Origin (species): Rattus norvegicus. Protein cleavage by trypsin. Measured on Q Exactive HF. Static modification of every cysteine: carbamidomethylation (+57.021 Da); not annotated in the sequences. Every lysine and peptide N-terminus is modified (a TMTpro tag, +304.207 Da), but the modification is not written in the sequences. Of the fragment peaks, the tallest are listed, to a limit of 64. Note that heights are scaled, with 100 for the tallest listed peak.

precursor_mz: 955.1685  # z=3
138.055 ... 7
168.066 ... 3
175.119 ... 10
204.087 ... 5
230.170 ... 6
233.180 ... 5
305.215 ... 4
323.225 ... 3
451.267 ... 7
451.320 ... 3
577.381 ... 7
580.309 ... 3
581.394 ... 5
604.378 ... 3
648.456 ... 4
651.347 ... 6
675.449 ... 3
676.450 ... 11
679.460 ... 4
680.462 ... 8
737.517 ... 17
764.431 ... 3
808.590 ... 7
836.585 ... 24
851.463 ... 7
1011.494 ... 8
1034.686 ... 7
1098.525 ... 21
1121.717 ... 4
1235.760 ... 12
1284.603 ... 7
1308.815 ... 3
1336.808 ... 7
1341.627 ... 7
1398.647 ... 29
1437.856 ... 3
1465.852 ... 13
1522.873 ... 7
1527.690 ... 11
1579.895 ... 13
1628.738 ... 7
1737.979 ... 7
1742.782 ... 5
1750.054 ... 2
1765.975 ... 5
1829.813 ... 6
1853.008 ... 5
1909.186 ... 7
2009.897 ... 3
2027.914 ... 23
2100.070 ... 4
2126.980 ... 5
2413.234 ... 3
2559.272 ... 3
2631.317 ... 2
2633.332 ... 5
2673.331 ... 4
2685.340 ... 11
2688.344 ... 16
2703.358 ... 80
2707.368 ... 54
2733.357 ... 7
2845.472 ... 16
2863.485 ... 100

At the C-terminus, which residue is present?
R = arginine.

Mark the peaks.
175.119 = y1, 451.267 = y3, 580.309 = y4, 651.347 = y5, 764.431 = y6, 851.463 = y7, 1011.494 = y8, 1098.525 = y9, 1284.603 = y10, 1341.627 = y11, 1398.647 = y12, 1527.690 = y13, 1628.738 = y14, 1742.782 = y15, 1829.813 = y16, 2027.914 = y18, 2126.980 = y19, 737.517 = b1, 836.585 = b2, 1034.686 = b4, 1121.717 = b5, 1235.760 = b6, 1336.808 = b7, 1465.852 = b8, 1522.873 = b9, 1579.895 = b10, 1765.975 = b11, 1853.008 = b12, 2100.070 = b14, 2413.234 = b17, 2009.897 = y18-H2O, 2559.272 = b18-NH3, 808.590 = a2, 1308.815 = a7, 1437.856 = a8, 1737.979 = a11, 2863.485 = precursor, 305.215 = tag ion

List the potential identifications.
KVPTSNTEGGWSCSLAEYIR (almost certain)

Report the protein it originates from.
E3 ubiquitin-protein ligase UBR4 (Ubr4, Q2TL32), residues 5120 to 5139.

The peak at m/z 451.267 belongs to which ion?
The m/z 451.267 peak is y3, meaning the last 3 residues (YIR), charge 1+.